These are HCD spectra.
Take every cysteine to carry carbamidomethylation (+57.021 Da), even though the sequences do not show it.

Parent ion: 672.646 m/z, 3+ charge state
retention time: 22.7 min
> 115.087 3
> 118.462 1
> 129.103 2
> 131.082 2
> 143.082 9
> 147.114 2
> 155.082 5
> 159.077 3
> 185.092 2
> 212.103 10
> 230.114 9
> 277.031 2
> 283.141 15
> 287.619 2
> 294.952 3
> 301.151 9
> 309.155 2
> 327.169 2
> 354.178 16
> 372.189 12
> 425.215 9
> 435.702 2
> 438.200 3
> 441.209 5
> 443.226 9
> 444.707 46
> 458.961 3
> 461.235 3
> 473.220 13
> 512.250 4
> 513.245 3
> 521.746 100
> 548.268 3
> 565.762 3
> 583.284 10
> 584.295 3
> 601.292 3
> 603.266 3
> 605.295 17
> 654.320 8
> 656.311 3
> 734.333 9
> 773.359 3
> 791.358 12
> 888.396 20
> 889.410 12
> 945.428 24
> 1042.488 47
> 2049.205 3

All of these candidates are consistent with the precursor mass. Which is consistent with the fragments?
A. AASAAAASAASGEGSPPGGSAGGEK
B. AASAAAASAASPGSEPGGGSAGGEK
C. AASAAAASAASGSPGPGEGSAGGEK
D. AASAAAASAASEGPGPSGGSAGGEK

AASAAAASAASGSPGPGEGSAGGEK, labeled C. b and y ions that find a matching peak: 10 for A, 12 for B, 18 for C and 10 for D.

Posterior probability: 99%
Ion assignments:
147.114  y1+
461.235  y5+
548.268  y6+
605.295  y7+
734.333  y8+
791.358  y9+
888.396  y10+
444.707  y10++
945.428  y11+
473.220  y11++
1042.488  y12+
521.746  y12++
143.082  b2+
230.114  b3+
301.151  b4+
372.189  b5+
443.226  b6+
601.292  b8+
129.103  y1-H2O+
435.702  y10-H2O++
212.103  b3-H2O+
283.141  b4-H2O+
354.178  b5-H2O+
425.215  b6-H2O+
583.284  b8-H2O+
654.320  b9-H2O+
115.087  a2+
131.082  int. AS-CO
155.082  int. PG
159.077  int. AS
185.092  int. SP
309.155  int. PGPG
438.200  int. PGPGE